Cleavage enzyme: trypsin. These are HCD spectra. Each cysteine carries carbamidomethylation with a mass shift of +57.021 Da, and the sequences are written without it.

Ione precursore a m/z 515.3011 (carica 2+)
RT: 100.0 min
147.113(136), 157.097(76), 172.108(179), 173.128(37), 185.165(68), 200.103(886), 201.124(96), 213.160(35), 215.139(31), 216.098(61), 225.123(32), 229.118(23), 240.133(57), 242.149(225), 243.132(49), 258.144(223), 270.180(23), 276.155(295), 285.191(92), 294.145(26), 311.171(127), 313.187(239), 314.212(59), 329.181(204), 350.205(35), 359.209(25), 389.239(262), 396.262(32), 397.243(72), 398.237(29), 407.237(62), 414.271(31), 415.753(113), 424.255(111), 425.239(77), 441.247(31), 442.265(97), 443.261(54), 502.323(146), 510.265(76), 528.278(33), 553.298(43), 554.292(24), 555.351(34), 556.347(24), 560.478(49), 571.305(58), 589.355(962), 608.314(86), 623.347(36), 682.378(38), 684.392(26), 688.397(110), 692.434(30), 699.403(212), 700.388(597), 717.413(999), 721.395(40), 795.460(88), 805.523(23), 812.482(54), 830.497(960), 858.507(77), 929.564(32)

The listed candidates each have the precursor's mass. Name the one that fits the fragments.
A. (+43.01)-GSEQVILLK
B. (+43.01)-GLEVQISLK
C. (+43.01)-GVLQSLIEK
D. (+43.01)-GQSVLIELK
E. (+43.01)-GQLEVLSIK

(+43.01)-GVLQSLIEK, candidate C.

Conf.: almost certain, 99%
Fragment matches:
147.113  y1
172.108  a2
173.128  internal SL-CO
185.165  internal VL-CO
200.103  b2
201.124  internal SL
213.160  internal VL
215.139  internal IE-CO
216.098  internal QS
225.123  internal IE-H2O
242.149  internal LQ
243.132  internal IE
258.144  y2-H2O
276.155  y2
285.191  a3
311.171  internal LQS-H2O
313.187  b3
329.181  internal LQS
350.205  y6-H2O(2+)
359.209  y6(2+)
389.239  y3
407.237  y7-NH3(2+)
415.753  y7(2+)
441.247  b4
442.265  internal LQSL
502.323  y4
510.265  b5-H2O
528.278  b5
589.355  y5
623.347  b6-H2O
699.403  y6-H2O
700.388  y6-NH3
717.413  y6
812.482  y7-H2O
830.497  y7
929.564  y8